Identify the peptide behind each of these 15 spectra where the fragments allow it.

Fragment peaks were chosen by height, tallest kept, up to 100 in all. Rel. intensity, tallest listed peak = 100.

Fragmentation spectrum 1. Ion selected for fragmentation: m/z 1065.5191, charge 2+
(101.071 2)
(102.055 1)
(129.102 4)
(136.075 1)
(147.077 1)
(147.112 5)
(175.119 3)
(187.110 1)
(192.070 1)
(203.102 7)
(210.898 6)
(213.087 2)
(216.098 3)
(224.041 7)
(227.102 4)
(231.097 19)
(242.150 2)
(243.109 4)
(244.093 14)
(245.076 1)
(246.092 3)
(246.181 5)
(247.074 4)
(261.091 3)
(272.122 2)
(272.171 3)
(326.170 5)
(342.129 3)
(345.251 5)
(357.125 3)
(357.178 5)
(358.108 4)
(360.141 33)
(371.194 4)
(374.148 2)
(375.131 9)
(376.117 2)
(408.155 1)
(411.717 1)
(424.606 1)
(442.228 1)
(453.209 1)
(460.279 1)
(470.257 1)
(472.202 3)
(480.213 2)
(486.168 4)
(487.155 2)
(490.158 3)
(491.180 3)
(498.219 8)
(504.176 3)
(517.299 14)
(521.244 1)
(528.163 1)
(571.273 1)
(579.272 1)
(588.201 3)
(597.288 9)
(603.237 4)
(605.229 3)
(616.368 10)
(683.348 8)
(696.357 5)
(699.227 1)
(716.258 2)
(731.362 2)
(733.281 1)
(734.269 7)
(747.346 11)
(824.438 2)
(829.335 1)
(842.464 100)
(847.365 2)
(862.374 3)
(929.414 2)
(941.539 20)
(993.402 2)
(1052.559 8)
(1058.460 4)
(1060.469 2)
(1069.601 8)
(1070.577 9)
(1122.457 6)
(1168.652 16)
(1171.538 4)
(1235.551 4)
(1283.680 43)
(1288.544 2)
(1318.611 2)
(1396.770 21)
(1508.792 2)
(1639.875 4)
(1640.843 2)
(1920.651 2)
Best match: TEEMNQ(deam)IDVQVPEVGDVVK (highly likely); alternatively TEEMN(deam)QIDVQVPEVGDVVK (less likely)
The fragments leave the site open.
From protein: Small ribosomal subunit protein bS1 homolog (ypfD, P38494) | Taxon: Bacillus subtilis
Ions assigned (top candidate): {"101.071": "imm. Q", "102.055": "imm. E", "129.102": "y1-H2O", "147.112": "y1", "203.102": "a2", "213.087": "b2-H2O", "216.098": "internal-NQ(deam)-CO", "227.102": "internal-PE", "231.097": "b2", "244.093": "internal-NQ(deam)", "246.092": "internal-MN", "246.181": "y2", "261.091": "internal-EM", "326.170": "internal-VPE", "342.129": "b3-H2O", "345.251": "y3", "357.125": "internal-EMN-H2O", "357.178": "internal-NQ(deam)I", "360.141": "b3", "371.194": "internal-VGDV", "375.131": "internal-EMN", "442.228": "internal-DVQV", "460.279": "y4", "472.202": "internal-NQ(deam)ID", "491.180": "b4", "498.219": "internal-PEVGD", "504.176": "internal-EEMN", "517.299": "y5", "588.201": "b5-NH3", "597.288": "internal-PEVGDV", "605.229": "b5", "616.368": "y6", "716.258": "b6-H2O", "734.269": "b6", "824.438": "y8-H2O", "829.335": "b7-H2O", "842.464": "y8", "847.365": "b7", "941.539": "y9", "1052.559": "y10-NH3", "1069.601": "y10", "1168.652": "y11", "1283.680": "y12", "1396.770": "y13", "1508.792": "y14-NH3", "1639.875": "y15"}

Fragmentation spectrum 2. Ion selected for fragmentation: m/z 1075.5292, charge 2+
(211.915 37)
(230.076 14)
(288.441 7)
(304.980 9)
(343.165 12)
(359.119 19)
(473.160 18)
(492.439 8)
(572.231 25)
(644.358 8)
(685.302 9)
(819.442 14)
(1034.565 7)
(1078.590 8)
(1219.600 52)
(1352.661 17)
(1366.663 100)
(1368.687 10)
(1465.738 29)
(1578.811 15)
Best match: NDENVLVFGEDVGVNGGVFR(me) (less likely); alternatively NDENVLVFGE(me)DVGVNGGVFR (less likely)
The fragments leave the site open.
Ions assigned (top candidate): {"230.076": "b2", "359.119": "b3", "473.160": "b4", "572.231": "b5", "685.302": "b6", "819.442": "y8", "1219.600": "y12", "1366.663": "y13", "1465.738": "y14", "1578.811": "y15"}

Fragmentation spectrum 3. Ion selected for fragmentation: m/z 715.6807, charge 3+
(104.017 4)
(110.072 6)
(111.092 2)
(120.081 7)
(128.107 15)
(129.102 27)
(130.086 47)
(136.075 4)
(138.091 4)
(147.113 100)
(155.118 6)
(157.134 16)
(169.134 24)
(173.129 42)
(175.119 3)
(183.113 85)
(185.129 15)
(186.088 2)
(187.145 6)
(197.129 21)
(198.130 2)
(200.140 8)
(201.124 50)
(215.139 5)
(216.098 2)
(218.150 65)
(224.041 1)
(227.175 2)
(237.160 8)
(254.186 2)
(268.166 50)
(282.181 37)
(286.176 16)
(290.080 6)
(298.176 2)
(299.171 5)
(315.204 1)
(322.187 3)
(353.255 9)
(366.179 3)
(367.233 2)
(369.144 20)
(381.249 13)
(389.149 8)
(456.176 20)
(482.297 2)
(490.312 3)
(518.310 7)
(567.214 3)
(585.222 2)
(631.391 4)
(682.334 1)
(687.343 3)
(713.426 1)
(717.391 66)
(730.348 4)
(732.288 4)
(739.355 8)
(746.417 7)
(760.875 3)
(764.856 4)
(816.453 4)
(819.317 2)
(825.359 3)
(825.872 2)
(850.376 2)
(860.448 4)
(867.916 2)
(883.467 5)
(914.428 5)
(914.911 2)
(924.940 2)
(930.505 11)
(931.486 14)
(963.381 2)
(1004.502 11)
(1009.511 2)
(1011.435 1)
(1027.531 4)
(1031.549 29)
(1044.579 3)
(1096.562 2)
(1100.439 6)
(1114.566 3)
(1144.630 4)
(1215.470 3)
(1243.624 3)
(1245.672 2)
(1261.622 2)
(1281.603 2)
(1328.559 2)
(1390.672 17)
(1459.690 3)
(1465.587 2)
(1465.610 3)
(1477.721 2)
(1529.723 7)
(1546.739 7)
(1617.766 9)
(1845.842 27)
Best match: VTVPVAIHLDHGSSFESC[+47.9847]AK (about even)
Ions assigned: {"110.072": "imm. H", "120.081": "imm. F", "129.102": "y1-H2O", "130.086": "y1-NH3", "147.113": "y1", "157.134": "internal-AI-CO", "169.134": "internal-VP-CO", "173.129": "a2", "183.113": "b2-H2O", "185.129": "internal-AI", "197.129": "internal-VP", "198.130": "internal-VP M+1", "200.140": "y2-H2O", "201.124": "b2", "218.150": "y2", "268.166": "internal-PVA", "282.181": "b3-H2O", "298.176": "internal-TVP", "322.187": "internal-AIH", "366.179": "internal-HLD", "367.233": "internal-VPVA", "369.144": "y3", "381.249": "internal-PVAI", "456.176": "y4", "518.310": "internal-PVAIH", "567.214": "y5-H2O", "585.222": "y5", "631.391": "internal-PVAIHL", "732.288": "y6", "819.317": "y7", "825.359": "y15^2+", "914.428": "y17-H2O^2+", "914.911": "y17-NH3^2+", "963.381": "y9", "1100.439": "y10", "1215.470": "y11", "1328.559": "y12", "1465.610": "y13", "1845.842": "y17"}

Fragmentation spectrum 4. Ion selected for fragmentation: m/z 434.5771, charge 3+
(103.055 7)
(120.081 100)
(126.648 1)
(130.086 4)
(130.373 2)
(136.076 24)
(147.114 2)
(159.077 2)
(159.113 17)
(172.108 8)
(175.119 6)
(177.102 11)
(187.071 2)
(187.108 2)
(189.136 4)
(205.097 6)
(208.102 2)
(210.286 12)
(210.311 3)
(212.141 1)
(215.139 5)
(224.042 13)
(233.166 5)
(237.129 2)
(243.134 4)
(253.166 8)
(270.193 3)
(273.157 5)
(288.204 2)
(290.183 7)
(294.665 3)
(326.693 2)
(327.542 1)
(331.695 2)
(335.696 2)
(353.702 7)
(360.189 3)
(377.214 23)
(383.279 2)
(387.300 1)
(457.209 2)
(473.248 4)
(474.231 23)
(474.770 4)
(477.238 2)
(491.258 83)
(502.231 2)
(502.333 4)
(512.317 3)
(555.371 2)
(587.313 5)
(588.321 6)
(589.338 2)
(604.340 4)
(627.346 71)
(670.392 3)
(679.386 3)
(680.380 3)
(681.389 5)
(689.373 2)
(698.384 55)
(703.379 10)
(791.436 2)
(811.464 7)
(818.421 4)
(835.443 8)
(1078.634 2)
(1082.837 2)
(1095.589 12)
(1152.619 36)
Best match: LRIEDALNSTR(me) (highly likely)
From protein: Chaperonin GroEL (groEL, P28598) | Taxon: Bacillus subtilis
Ions assigned: {"159.077": "internal-DA-CO", "172.108": "y1-NH3", "187.071": "internal-DA", "189.136": "y1", "215.139": "internal-IE-CO", "237.129": "y4-H2O^2+", "243.134": "internal-IE", "253.166": "b2-NH3", "270.193": "b2", "273.157": "y2-NH3", "290.183": "y2", "360.189": "y3-NH3", "377.214": "y3", "383.279": "b3", "473.248": "y4-H2O", "474.231": "y4-NH3", "491.258": "y4", "512.317": "b4", "587.313": "y5-NH3", "604.340": "y5", "627.346": "b5", "670.392": "a6", "680.380": "b6-H2O", "698.384": "b6", "811.464": "b7", "1095.589": "b10-H2O"}

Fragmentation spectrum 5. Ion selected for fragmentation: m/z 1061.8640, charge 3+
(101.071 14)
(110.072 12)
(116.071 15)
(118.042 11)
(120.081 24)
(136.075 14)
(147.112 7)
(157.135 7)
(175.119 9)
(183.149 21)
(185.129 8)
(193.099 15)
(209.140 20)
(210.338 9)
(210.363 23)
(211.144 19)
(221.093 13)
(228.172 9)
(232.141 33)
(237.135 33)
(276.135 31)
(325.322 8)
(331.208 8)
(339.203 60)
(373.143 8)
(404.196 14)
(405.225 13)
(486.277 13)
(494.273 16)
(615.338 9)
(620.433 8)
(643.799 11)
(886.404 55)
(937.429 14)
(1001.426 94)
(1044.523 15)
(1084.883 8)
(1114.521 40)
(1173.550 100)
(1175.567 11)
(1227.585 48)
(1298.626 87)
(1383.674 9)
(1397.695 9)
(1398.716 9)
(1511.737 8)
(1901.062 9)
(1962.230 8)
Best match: no confident match

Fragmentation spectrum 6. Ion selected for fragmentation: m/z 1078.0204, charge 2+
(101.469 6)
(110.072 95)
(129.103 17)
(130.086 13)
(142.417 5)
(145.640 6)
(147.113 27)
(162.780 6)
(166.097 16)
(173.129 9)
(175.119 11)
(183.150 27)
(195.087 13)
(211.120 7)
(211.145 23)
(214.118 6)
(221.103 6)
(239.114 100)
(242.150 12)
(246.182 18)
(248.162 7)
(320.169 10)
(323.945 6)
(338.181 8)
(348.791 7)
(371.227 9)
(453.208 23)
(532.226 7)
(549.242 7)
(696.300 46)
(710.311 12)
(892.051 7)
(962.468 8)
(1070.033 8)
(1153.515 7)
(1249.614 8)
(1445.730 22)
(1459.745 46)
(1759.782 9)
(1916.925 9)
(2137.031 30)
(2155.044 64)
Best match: HTVDNEPLSSLEDLTDE(me)VK (less likely)
Ions assigned: {"110.072": "imm. H", "129.103": "y1-H2O", "130.086": "y1-NH3", "147.113": "y1", "183.150": "internal-PL-CO", "211.120": "a2", "211.145": "internal-PL", "221.103": "b2-H2O", "239.114": "b2", "246.182": "y2", "320.169": "b3-H2O", "338.181": "b3", "371.227": "y3-H2O", "453.208": "b4", "549.242": "b5-H2O", "696.300": "b6", "710.311": "b13-H2O^2+", "962.468": "y8", "1249.614": "y11", "1459.745": "y13", "1916.925": "y17", "2155.044": "precursor"}

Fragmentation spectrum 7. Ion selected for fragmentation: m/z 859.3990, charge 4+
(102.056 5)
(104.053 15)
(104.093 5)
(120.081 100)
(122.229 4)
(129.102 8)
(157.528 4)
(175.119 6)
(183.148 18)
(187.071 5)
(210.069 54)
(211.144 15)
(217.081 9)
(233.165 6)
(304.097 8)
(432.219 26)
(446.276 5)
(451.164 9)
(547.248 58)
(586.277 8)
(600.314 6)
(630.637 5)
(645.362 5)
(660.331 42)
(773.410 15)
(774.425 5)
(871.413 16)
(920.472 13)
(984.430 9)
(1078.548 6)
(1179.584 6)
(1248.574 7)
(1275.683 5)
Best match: ETGEVKDQDVFMGDFPIMTDTGTFIIN(deam)GAER (highly likely)
From protein: DNA-directed RNA polymerase subunit beta (rpoB, P37870) | Taxon: Bacillus subtilis
Ions assigned: {"102.056": "a1", "104.053": "imm. M", "120.081": "imm. F", "175.119": "y1", "183.148": "internal-PI-CO", "187.071": "internal-GE", "211.144": "internal-PI", "217.081": "internal-TD", "304.097": "internal-MGD", "432.219": "y4", "451.164": "internal-FMGD", "547.248": "y5", "660.331": "y6", "773.410": "y7", "920.472": "y8", "984.430": "b9-H2O", "1078.548": "y10", "1179.584": "y11", "1248.574": "b11"}

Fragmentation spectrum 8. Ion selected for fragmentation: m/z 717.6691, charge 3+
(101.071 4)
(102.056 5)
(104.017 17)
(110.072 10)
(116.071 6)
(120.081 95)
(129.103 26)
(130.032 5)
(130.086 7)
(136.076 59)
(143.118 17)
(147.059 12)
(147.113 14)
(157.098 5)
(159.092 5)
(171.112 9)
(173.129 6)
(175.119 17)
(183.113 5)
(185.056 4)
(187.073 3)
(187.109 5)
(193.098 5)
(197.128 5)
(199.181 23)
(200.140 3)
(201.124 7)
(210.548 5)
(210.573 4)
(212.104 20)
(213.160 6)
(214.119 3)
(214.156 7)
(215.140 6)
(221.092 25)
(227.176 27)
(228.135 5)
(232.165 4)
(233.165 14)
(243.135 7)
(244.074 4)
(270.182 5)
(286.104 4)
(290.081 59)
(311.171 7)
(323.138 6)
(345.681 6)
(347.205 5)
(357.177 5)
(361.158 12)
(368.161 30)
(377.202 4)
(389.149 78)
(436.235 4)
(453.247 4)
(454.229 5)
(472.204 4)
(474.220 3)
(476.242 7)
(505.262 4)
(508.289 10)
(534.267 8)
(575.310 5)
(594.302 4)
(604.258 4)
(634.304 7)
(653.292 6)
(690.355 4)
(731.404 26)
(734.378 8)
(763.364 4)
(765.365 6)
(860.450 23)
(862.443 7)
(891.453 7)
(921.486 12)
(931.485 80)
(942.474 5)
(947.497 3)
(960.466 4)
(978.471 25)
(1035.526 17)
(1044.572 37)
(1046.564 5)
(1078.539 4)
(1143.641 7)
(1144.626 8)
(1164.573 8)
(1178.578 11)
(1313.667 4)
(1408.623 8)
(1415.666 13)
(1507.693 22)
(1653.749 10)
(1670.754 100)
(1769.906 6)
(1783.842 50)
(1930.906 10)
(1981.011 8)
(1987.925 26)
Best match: no confident match

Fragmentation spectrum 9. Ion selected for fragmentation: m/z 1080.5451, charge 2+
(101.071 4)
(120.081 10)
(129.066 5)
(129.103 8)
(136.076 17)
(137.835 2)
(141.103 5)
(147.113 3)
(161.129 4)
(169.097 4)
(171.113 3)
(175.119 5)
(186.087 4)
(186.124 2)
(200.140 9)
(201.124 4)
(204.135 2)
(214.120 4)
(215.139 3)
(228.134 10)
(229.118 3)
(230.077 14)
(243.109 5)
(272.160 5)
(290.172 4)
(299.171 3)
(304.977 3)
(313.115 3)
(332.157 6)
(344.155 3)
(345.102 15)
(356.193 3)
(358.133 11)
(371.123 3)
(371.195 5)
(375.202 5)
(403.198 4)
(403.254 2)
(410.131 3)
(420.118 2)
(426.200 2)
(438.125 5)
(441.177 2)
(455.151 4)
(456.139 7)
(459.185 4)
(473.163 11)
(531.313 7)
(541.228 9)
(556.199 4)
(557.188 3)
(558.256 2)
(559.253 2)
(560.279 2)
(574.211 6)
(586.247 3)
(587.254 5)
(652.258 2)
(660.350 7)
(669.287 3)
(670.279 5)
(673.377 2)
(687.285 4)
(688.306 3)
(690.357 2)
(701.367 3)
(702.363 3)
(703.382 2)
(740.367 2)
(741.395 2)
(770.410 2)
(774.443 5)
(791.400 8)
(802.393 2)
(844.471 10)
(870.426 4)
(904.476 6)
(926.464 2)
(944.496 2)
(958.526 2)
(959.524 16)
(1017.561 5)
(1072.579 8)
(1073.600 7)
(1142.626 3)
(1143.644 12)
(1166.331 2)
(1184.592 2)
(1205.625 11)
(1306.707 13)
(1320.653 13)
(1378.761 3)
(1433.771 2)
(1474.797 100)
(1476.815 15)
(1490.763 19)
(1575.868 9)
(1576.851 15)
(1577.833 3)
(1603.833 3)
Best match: GANDDITPAYALNALEQIE(me)K (highly likely)
From protein: Ribokinase (rbsK, P36945) | Taxon: Bacillus subtilis
Ions assigned: {"101.071": "a2", "129.066": "b2", "129.103": "y1-H2O", "136.076": "imm. Y", "147.113": "y1", "243.109": "b3", "272.160": "y2-H2O", "290.172": "y2", "358.133": "b4", "403.254": "y3", "455.151": "b5-H2O", "456.139": "b5-NH3", "473.163": "b5", "531.313": "y4", "558.256": "a6", "586.247": "b6", "660.350": "y5", "669.287": "b7-H2O", "670.279": "b7-NH3", "687.285": "b7", "844.471": "y7", "958.526": "y8", "1142.626": "y10"}

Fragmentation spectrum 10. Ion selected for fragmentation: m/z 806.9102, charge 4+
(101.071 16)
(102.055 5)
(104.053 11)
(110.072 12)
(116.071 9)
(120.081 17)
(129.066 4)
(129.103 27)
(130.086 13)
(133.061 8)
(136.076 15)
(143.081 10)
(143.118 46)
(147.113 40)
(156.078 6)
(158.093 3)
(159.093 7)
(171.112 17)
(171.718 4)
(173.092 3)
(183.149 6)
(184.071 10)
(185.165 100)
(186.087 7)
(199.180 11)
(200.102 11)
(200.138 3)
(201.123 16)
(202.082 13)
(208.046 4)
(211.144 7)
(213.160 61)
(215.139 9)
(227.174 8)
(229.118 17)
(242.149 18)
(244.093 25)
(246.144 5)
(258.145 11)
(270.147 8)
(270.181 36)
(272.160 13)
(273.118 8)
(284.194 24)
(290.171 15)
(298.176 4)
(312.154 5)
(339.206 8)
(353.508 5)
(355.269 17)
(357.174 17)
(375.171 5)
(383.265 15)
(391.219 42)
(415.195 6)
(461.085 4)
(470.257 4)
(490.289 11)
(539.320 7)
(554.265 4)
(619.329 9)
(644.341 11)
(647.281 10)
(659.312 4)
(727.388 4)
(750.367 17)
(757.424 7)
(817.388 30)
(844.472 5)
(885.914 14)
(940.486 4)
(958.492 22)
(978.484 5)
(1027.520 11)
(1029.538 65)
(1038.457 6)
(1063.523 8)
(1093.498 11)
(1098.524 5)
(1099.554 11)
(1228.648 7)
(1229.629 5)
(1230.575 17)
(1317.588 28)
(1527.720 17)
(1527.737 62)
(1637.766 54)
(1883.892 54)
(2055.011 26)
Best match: VLGISC[+71.0371]ISNAAAGILDQPLSHDEVMEVTE[+14.0157]K (about even)
Ions assigned: {"101.071": "imm. Q", "102.055": "imm. E", "104.053": "imm. M", "110.072": "imm. H", "129.066": "internal-AG", "129.103": "y1-H2O", "130.086": "y1-NH3", "143.081": "internal-AA", "143.118": "internal-LG-CO", "147.113": "y1", "158.093": "internal-NA-CO", "171.112": "internal-LG", "183.149": "internal-PL-CO", "184.071": "internal-SN-H2O", "185.165": "a2", "186.087": "internal-NA", "199.180": "internal-IL-CO", "200.102": "internal-AAG", "201.123": "internal-IS", "202.082": "internal-SN", "211.144": "internal-PL", "213.160": "b2", "227.174": "internal-IL", "229.118": "internal-LD", "242.149": "internal-AGI", "244.093": "internal-DQ", "258.145": "internal-GIS", "270.181": "b3", "272.160": "y2-H2O", "273.118": "internal-SNA", "290.171": "y2", "298.176": "internal-PLS", "355.269": "a4", "357.174": "internal-LDQ", "375.171": "internal-ISC[+71.0371]", "383.265": "b4", "391.219": "y3", "490.289": "y4", "619.329": "y5", "644.341": "b6", "659.312": "y11^2+", "750.367": "y6", "757.424": "b7", "844.472": "b8", "885.914": "y15^2+", "940.486": "b9-H2O", "958.492": "b9", "978.484": "y8", "1027.520": "y18^2+", "1029.538": "b10", "1093.498": "y9", "1228.648": "b13", "1229.629": "b24-NH3^2+", "1230.575": "y10", "1317.588": "y11", "1527.737": "y13", "1637.766": "y14-H2O", "1883.892": "y16"}

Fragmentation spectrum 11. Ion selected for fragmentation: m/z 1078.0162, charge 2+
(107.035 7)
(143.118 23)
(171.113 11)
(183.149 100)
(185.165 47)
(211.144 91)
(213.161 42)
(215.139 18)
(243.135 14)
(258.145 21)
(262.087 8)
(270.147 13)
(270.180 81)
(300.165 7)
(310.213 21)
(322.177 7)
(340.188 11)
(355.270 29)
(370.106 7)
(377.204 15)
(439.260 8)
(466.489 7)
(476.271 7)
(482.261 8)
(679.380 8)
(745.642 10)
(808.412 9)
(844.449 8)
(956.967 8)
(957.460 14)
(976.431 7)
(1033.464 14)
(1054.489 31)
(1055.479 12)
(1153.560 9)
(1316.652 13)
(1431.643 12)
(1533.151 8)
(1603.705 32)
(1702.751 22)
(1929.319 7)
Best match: no peptide assigned

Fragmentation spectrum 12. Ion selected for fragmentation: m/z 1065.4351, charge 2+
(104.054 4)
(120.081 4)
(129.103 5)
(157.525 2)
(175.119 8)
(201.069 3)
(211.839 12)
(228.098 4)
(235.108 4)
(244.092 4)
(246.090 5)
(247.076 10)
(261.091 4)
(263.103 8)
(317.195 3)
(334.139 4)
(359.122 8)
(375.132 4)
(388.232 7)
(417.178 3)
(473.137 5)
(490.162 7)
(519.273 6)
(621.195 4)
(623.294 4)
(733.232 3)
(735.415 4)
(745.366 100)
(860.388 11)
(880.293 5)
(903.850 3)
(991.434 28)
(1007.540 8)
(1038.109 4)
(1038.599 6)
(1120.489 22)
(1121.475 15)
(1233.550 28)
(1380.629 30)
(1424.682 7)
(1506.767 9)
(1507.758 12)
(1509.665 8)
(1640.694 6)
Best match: MDENMEFLEMDPEMAQR(me) (about even); alternatively MDENMEFLEMDPE(me)MAQR (less likely)
The fragments leave the site open.
Ions assigned (top candidate): {"104.054": "imm. M", "120.081": "imm. F", "244.092": "internal-EN", "246.090": "internal-NM", "247.076": "b2", "261.091": "internal-ME", "317.195": "y2", "359.122": "internal-DEN", "375.132": "internal-ENM", "388.232": "y3", "473.137": "b4-NH3", "490.162": "b4", "519.273": "y4", "621.195": "b5", "745.366": "y6", "860.388": "y7", "880.293": "b7-NH3", "991.434": "y8", "1120.489": "y9", "1233.550": "y10", "1380.629": "y11", "1509.665": "y12", "1640.694": "y13"}

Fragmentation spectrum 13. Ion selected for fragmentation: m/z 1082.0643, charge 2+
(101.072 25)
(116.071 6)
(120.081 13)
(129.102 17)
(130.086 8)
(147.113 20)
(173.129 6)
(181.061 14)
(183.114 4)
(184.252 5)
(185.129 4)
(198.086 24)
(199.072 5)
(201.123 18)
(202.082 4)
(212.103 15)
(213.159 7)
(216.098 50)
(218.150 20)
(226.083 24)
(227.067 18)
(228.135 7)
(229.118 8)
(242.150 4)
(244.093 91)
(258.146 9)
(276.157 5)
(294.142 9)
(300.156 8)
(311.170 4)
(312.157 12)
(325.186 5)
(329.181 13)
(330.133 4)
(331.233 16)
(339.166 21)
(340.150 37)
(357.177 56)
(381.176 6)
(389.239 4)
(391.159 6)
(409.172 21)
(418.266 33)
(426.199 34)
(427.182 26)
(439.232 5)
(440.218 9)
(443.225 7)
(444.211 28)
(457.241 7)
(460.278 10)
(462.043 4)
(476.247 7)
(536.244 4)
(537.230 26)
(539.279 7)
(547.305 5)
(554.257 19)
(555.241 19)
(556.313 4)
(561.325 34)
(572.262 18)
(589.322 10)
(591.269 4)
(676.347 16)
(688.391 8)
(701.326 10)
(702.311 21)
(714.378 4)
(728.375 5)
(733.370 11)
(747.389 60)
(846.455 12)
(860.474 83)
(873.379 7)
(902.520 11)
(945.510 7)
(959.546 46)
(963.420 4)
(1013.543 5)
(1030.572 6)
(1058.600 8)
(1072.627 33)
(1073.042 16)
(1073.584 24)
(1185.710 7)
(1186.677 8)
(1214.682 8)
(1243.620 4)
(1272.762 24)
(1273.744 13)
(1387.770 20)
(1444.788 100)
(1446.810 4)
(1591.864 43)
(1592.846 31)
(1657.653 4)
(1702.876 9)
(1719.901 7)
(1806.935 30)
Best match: QDLSQFGDSLLVIADE(me)SLAK (more likely than not); alternatively QDLSQFGDSLLVIAD(me)ESLAK (less likely)
The fragments leave the site open.
From protein: Protein YloV (yloV, O34751) | Taxon: Bacillus subtilis
Ions assigned (top candidate): {"101.072": "a1", "120.081": "imm. F", "129.102": "y1-H2O", "130.086": "y1-NH3", "147.113": "y1", "185.129": "internal-IA", "201.123": "y2-NH3", "213.159": "internal-LV", "216.098": "a2", "218.150": "y2", "226.083": "b2-H2O", "227.067": "b2-NH3", "229.118": "internal-DL", "244.093": "b2", "300.156": "internal-IAD", "329.181": "a3", "331.233": "y3", "339.166": "b3-H2O", "340.150": "b3-NH3", "357.177": "b3", "418.266": "y4", "426.199": "b4-H2O", "427.182": "b4-NH3", "444.211": "b4", "476.247": "internal-LSQF", "554.257": "b5-H2O", "555.241": "b5-NH3", "561.325": "y5", "572.262": "b5", "676.347": "y6", "701.326": "b6-H2O", "702.311": "b6-NH3", "714.378": "y14-NH3^2+", "747.389": "y7", "860.474": "y8", "873.379": "b8-H2O", "959.546": "y9", "1072.627": "y10", "1185.710": "y11", "1387.770": "y13", "1444.788": "y14", "1591.864": "y15", "1702.876": "y16-NH3", "1719.901": "y16", "1806.935": "y17"}

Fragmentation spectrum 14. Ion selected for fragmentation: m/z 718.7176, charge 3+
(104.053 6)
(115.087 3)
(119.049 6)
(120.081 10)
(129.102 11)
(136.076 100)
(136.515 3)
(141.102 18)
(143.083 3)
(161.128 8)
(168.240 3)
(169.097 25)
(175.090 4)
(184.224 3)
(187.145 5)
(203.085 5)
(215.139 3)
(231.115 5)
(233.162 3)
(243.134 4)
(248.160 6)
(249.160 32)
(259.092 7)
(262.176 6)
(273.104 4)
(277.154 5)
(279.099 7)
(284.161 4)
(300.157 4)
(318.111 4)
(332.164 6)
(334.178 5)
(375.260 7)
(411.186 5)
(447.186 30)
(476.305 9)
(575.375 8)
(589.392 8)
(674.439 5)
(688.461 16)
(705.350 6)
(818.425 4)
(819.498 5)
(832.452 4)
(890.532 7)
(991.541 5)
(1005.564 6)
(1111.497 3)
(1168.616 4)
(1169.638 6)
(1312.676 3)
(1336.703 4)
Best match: no confident match

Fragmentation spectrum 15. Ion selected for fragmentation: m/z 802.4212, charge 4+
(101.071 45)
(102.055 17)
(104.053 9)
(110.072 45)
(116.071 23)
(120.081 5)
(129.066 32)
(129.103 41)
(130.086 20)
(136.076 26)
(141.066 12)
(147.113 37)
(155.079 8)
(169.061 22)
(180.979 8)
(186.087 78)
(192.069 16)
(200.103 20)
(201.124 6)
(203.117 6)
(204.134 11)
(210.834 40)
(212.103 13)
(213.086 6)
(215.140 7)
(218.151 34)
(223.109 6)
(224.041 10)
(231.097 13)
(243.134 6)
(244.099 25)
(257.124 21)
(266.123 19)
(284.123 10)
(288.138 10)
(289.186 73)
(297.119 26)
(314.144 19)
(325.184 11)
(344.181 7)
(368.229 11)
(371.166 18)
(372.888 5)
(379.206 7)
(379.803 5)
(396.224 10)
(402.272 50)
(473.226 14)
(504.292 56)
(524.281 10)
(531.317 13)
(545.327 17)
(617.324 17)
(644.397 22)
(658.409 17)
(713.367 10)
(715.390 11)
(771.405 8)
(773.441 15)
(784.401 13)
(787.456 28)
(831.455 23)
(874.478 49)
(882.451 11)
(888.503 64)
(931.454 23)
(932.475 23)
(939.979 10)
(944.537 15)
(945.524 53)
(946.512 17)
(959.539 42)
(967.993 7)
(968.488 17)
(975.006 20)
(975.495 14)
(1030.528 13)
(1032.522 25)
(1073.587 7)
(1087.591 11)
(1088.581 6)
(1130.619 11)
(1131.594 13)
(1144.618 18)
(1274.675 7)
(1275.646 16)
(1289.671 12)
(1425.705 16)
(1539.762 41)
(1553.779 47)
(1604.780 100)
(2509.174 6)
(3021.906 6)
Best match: none found

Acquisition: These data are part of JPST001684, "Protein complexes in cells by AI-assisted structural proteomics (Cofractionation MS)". Species of origin: Bacillus subtilis subsp. subtilis str. 168. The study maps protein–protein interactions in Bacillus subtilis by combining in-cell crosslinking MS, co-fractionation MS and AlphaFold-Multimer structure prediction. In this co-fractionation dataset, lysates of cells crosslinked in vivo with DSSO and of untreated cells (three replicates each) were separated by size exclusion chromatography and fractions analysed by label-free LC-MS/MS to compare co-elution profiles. Proteolysis was carried out with trypsin. The peptides were measured on Q Exactive.